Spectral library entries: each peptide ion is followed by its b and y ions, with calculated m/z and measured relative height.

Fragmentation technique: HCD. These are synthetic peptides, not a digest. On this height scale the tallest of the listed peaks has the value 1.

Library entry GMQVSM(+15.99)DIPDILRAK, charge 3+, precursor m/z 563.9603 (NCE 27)
147.113 / 0.03 [y1], 189.069 / 0.23 [b2], 218.150 / 0.01 [y2], 300.713 / 0.04 [y5 2+], 317.128 / 0.41 [b3], 374.251 / 0.03 [y3], 406.753 / 0.40 [y7 2+], 416.196 / 0.09 [b4], 463.295 / 0.07 [y8 2+], 487.335 / 0.07 [y4],
520.809 / 0.05 [y9 2+], 594.326 / 0.11 [y10 2+], 600.419 / 0.09 [y5], 637.842 / 1.00 [y11 2+], 687.376 / 0.91 [y12 2+], 715.446 / 0.05 [y6], 751.406 / 0.78 [y13 2+], 765.291 / 0.06 [b7], 812.499 / 0.99 [y7], 878.375 / 0.02 [b8],
925.583 / 0.07 [y8], 1040.610 / 0.05 [y9], 1274.677 / 0.04 [y11]

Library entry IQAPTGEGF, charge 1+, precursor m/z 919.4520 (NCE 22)
223.108 / 0.01 [y2], 242.150 / 0.02 [b2], 313.187 / 0.03 [b3], 409.172 / 0.01 [y4], 410.240 / 0.01 [b4], 510.219 / 0.01 [y5], 511.287 / 0.04 [b5], 568.309 / 0.05 [b6], 607.272 / 1.00 [y6], 678.309 / 0.66 [y7],
697.352 / 0.34 [b7], 754.373 / 0.09 [b8], 806.368 / 0.03 [y8]

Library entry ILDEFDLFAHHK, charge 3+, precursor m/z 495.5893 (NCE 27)
147.113 / 0.12 [y1], 227.175 / 0.20 [b2], 284.172 / 0.10 [y2], 421.231 / 0.07 [y3], 492.268 / 0.12 [y4], 507.761 / 0.14 [y8 2+], 572.283 / 0.09 [y9 2+], 629.796 / 1.00 [y10 2+], 639.336 / 0.18 [y5], 686.338 / 0.68 [y11 2+],
752.420 / 0.11 [y6], 867.447 / 0.10 [y7]

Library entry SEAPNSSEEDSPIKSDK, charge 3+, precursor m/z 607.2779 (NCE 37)
147.113 / 0.16 [y1], 217.082 / 1.00 [b2], 262.140 / 0.08 [y2], 288.119 / 0.13 [b3], 344.205 / 0.10 [y6 2+], 349.172 / 0.27 [y3], 387.721 / 0.09 [y7 2+], 477.267 / 0.18 [y4], 574.278 / 0.05 [y10 2+], 590.351 / 0.05 [y5],
617.794 / 0.04 [y11 2+], 661.310 / 0.09 [y12 2+], 687.404 / 0.20 [y6], 718.331 / 0.13 [y13 2+], 766.857 / 0.24 [y14 2+], 774.436 / 0.15 [y7], 802.376 / 0.09 [y15 2+], 889.463 / 0.11 [y8], 1018.505 / 0.10 [y9], 1147.548 / 0.07 [y10],
1234.580 / 0.07 [y11], 1321.612 / 0.10 [y12], 1435.655 / 0.06 [y13]

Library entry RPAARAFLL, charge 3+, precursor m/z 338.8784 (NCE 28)
132.102 / 0.40 [y1], 245.186 / 0.01 [y2], 254.161 / 0.02 [b2], 276.672 / 0.19 [b5 2+], 312.190 / 0.29 [b6 2+], 325.198 / 0.01 [b3], 385.725 / 1.00 [b7 2+], 396.235 / 0.02 [b4], 442.267 / 0.36 [b8 2+], 623.374 / 0.01 [b6],
770.442 / 0.07 [b7]

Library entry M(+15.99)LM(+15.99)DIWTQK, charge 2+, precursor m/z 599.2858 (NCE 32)
147.113 / 0.50 [y1], 261.127 / 0.37 [b2], 275.171 / 0.35 [y2], 376.219 / 1.00 [y3], 937.445 / 0.57 [y7], 1050.529 / 0.07 [y8]

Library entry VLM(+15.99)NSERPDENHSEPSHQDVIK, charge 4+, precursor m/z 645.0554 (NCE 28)
147.113 / 0.07 [y1], 213.160 / 0.21 [b2], 260.197 / 0.03 [y2], 359.265 / 0.04 [y3], 360.195 / 0.04 [b3], 370.208 / 0.01 [y6 2+], 426.214 / 0.01 [y11 3+], 462.251 / 0.10 [y8 2+], 474.292 / 0.01 [y4], 507.243 / 0.01 [y13 3+],
526.772 / 0.02 [y9 2+], 552.242 / 0.03 [b14 3+], 570.288 / 0.03 [y10 2+], 577.936 / 0.01 [y15 3+], 602.351 / 0.02 [y5], 629.970 / 0.02 [y16 3+], 638.818 / 0.02 [y11 2+], 659.290 / 0.01 [b17 3+], 672.984 / 0.03 [y17 3+], 695.839 / 0.02 [y12 2+],
701.976 / 0.06 [b18 3+], 701.995 / 0.06 [y18 3+], 740.009 / 0.31 [y19 3+], 760.360 / 0.03 [y13 2+], 773.342 / 0.06 [b20 3+], 789.021 / 1.00 [y20 3+], 826.442 / 0.02 [y7], 826.715 / 0.37 [y21 3+], 827.860 / 0.03 [b14 2+], 866.400 / 0.02 [y15 2+],
923.495 / 0.11 [y8], 1052.537 / 0.02 [y9], 1109.974 / 0.02 [b19 2+], 1139.569 / 0.02 [y10]